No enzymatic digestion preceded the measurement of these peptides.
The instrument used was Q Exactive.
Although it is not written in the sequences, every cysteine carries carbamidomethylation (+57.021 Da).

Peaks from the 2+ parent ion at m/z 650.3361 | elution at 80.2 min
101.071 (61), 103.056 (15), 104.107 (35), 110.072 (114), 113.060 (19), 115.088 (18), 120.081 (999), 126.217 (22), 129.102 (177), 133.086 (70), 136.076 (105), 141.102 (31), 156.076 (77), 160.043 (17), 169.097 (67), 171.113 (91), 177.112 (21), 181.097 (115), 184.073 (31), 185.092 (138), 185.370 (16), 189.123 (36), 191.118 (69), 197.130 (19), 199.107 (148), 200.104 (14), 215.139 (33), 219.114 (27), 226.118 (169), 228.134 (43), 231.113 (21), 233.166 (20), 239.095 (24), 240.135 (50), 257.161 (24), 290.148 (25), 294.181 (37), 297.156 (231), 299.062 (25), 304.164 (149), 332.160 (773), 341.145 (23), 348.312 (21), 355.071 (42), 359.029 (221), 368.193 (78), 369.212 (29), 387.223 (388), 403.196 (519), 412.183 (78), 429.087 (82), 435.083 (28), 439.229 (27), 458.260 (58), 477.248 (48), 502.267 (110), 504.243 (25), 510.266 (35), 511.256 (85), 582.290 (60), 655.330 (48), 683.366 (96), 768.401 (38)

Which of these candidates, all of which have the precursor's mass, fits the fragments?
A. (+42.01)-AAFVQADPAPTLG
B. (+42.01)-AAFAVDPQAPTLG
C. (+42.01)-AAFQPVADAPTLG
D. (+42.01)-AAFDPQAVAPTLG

Best fit: B
b and y ions with a match: 5 for A, 8 for B, 5 for C and 5 for D.

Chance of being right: 99%
Peak annotations:
ion	m/z
imm. F	120.081
b3	332.160
b4	403.196
y4	387.223
internal-PQA	297.156
internal-PQ	226.118
a3	304.164
internal-PT	199.107
b2	185.092
internal-PT-H2O	181.097
b5	502.267
y7	683.366
y2-H2O	171.113
internal-DPQA	412.183
internal-AF-CO	191.118
internal-AP	169.097
imm. Q	101.071
y5	458.260
y2	189.123
internal-TL	215.139
internal-AP-CO	141.102
y4-H2O	369.212
internal-AF	219.114
internal-AFA	290.148
internal-DPQ	341.145
internal-TL-H2O	197.130
internal-QA	200.104